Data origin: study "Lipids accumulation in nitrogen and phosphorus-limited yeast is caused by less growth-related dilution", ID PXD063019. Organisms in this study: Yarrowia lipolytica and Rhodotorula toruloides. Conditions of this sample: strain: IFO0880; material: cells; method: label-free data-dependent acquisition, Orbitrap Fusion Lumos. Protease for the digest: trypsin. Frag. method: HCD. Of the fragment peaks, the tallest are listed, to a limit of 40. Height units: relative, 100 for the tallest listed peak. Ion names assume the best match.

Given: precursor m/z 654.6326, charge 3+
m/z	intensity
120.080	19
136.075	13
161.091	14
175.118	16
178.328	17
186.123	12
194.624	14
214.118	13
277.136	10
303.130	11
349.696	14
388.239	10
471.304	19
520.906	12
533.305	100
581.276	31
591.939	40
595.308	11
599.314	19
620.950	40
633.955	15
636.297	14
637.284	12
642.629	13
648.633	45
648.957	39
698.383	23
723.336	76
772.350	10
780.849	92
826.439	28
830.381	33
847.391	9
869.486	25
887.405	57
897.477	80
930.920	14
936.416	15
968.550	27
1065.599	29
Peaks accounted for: 780.849 y13²⁺, 723.336 y12²⁺, 887.405 y15²⁺, 648.633 precursor-H2O³⁺, 591.939 y15³⁺, 620.950 y16³⁺, 648.957 precursor-NH3³⁺, 830.381 y14²⁺, 581.276 y10²⁺, 120.080 F immonium, 175.118 y1, 161.091 a2, 930.920 y16²⁺, 194.624 y3²⁺, 214.118 NV internal, 637.284 b11²⁺, 186.123 NV-CO internal, 303.130 b3, 388.239 y3
Sequence: TSNVDHFGWQTGEDGRR
How sure: high, 99%
Next best: none
Modifications: none
Error: -0.8 ppm
Share of listed intensity explained: 54%
Backbone bonds with an ion: 9 of 16
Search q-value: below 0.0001
Cleavage: one end was not made by the enzyme
Residues the ladder does not order: H6-F7, G8-T11, G12-D14, G15-R16